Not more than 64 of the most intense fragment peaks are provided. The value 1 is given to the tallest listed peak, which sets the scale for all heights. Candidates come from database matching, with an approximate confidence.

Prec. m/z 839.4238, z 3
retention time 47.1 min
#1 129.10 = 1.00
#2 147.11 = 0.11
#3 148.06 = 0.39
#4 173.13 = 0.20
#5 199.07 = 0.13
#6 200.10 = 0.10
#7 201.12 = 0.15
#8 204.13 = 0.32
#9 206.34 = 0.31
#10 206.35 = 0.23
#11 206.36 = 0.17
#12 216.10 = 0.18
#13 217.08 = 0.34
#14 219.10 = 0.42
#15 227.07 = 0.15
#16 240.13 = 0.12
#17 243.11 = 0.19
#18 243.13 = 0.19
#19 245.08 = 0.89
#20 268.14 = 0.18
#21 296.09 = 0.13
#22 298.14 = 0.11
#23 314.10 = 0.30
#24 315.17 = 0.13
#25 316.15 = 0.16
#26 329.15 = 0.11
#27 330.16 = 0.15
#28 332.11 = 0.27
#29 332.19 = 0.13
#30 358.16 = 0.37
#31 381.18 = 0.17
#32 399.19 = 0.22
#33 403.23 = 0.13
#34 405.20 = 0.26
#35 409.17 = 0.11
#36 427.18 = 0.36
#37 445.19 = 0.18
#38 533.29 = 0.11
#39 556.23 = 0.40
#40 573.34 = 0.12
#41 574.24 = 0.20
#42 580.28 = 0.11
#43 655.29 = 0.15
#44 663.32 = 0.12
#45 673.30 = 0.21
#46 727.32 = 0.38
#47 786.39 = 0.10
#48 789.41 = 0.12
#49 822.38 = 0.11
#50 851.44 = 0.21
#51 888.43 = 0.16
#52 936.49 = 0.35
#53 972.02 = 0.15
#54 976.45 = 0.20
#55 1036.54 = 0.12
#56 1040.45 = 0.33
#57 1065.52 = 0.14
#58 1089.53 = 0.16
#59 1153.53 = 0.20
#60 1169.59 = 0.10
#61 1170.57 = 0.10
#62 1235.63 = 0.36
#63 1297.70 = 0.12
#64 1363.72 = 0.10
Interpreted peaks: y1 147.11, y2 204.13, y3 332.19, y4 403.23, y6 573.34, y8 789.41, y9 936.49, y10 1065.52, y12 1235.63, y13 1363.72, b2 268.14, b6 580.28, b7 727.32, b10 1040.45, b11 1153.53, y1-H2O 129.10, y3-NH3 315.17, b7-CH4SO 663.32, b10-CH4SO 976.45, b11-CH4SO 1089.53, int SGA 216.10, int SEI 330.16
Peptide: (pyro)-QRPSGAM(ox)PSEIKGLEFSEGLAQGK, probability 99%
Calculated mass: 2515.2377 Da; Error: +4.7 ppm; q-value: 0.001; Species: Homo sapiens; Observed mass: 2515.250 Da; Order taken from the database: Q1-R2, P3-A6, P8-E10, G13-L14, S17-E18, G19-L20

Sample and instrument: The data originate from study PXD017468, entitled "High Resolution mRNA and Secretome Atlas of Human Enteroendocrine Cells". Organism(s): Homo sapiens. Conditions of this sample: material: organoid conditioned medium; treatment: forskolin; dose: 10 µM; time: 24 h secretion after 5 days differentiation; extract: 10 kDa filtrate, endogenous peptides. The digestion used trypsin. Recorded with HCD fragmentation (instrument: Q Exactive HF).